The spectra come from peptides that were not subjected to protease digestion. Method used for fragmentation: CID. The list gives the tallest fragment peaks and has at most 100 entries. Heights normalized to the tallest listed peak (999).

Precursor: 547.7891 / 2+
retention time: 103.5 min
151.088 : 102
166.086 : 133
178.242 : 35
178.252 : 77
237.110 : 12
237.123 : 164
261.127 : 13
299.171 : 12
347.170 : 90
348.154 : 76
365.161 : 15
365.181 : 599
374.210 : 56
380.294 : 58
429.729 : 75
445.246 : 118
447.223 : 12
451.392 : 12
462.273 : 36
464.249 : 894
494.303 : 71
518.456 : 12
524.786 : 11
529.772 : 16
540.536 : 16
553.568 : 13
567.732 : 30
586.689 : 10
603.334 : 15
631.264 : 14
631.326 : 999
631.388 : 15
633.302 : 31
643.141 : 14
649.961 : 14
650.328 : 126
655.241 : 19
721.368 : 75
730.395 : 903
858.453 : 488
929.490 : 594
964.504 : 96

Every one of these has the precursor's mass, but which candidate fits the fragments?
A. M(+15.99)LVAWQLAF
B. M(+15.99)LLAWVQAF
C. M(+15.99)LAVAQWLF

M(+15.99)LLAWVQAF, labeled B. In terms of matched b and y ions, the counts are 5 for A, 13 for B and 3 for C.

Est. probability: 99%
Assigned peaks:
y1+: 166.09
y2+: 237.12
b2+: 261.13
internal VQA: 299.17
y3-H2O+: 347.17
y3-NH3+: 348.15
y3+: 365.18
b3+: 374.21
b4+: 445.25
y4-NH3+: 447.22
y4+: 464.25
a5+: 603.33
b5+: 631.33
y5-NH3+: 633.30
y5+: 650.33
y6+: 721.37
b6+: 730.40
b7+: 858.45
b8+: 929.49